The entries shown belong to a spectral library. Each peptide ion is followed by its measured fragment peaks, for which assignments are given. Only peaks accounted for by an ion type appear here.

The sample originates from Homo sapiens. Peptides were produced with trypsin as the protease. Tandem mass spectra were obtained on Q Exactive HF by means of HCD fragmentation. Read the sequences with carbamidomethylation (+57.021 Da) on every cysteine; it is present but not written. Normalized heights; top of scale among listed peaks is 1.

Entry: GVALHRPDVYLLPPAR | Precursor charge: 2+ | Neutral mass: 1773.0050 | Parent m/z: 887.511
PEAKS
1) 129.103, 0.04 "a2"
2) 157.098, 0.05 "b2"
3) 157.109, 0.04 "y1-H2O"
4) 158.093, 0.02 "y1-NH3"
5) 169.097, 0.02 "PA internal"
6) 175.120, 0.41 "y1"
7) 195.112, 0.02 "PP internal"
8) 228.135, 0.19 "b3"
9) 251.152, 0.04 "LH internal"
10) 266.151, 0.06 "PPA internal"
11) 294.169, 0.02 "HR internal"
12) 326.182, 0.11 "y3-NH3"
13) 343.210, 0.06 "y3"
14) 422.252, 0.02 "y4-H2O"
15) 423.236, 0.61 "y4-NH3"
16) 440.262, 0.65 "y4"
17) 450.283, 0.12 "a5"
18) 473.269, 0.02 "b9++"
19) 478.280, 0.16 "b5"
20) 536.327, 0.02 "y5-NH3"
21) 553.346, 0.08 "y5"
22) 554.799, 0.11 "b10++"
23) 606.389, 0.04 "a6"
24) 611.335, 0.07 "b11++"
25) 617.354, 0.17 "b6-NH3"
26) 634.380, 0.31 "b6"
27) 648.878, 0.04 "y11++"
28) 666.436, 0.04 "y6"
29) 667.886, 0.02 "b12++"
30) 708.892, 0.05 "y12-NH3++"
31) 716.417, 0.02 "b13++"
32) 717.408, 0.05 "y12++"
33) 773.938, 0.02 "y13++"
34) 809.466, 0.02 "y14++"
35) 829.493, 0.11 "y7"
36) 846.459, 0.83 "b8"
37) 878.508, 0.08 "precursor-H2O++"
38) 878.998, 0.32 "precursor-NH3++"
39) 928.563, 0.99 "y8"
40) 945.525, 0.05 "b9"
41) 1026.570, 0.04 "y9-NH3"
42) 1043.593, 0.02 "y9"
43) 1108.595, 0.07 "b10"
44) 1122.633, 0.02 "y10-H2O"
45) 1140.643, 1.00 "y10"
46) 1204.655, 0.04 "b11-NH3"
47) 1221.674, 0.23 "b11"
48) 1279.721, 0.15 "y11-NH3"
49) 1306.770, 0.32 "a12"
50) 1317.748, 0.08 "b12-NH3"
51) 1334.761, 0.74 "b12"
52) 1416.771, 0.12 "y12-NH3"
53) 1431.808, 0.02 "b13"
54) 1599.905, 0.16 "b15"
55) 1617.921, 0.06 "y14"
Confidence: high, 99%